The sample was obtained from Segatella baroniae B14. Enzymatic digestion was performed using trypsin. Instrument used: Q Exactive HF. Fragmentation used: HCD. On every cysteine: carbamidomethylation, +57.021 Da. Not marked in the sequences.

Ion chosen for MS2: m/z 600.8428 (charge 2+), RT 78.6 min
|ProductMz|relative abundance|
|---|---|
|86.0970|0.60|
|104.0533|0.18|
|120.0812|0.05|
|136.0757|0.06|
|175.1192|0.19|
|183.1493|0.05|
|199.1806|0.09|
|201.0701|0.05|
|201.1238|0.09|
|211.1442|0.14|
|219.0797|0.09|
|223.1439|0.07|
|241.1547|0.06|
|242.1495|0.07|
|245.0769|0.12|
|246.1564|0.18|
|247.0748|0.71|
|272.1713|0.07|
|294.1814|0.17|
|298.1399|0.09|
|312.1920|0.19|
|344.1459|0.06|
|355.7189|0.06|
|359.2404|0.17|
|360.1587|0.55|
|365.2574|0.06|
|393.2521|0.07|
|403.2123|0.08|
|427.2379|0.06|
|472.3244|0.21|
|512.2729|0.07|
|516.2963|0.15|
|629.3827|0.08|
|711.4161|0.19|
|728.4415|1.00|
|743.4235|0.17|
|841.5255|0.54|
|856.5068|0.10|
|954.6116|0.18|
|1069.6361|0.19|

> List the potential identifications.
1. MDLLQQIIAR (very high, 99%)

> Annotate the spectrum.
[(86.0970, "imm(L/I)"), (104.0533, "imm(M)"), (175.1192, "y1"), (219.0797, "a2"), (242.1495, "LQ internal"), (246.1564, "y2"), (247.0748, "b2"), (359.2404, "y3"), (360.1587, "b3"), (472.3244, "y4"), (711.4161, "y6-17"), (728.4415, "y6"), (841.5255, "y7"), (954.6116, "y8"), (1069.6361, "y9")]

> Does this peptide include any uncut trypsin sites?
It has none.

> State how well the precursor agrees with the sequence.
The theoretical value, m/z 600.8421, yields a relative error of +1.2 ppm.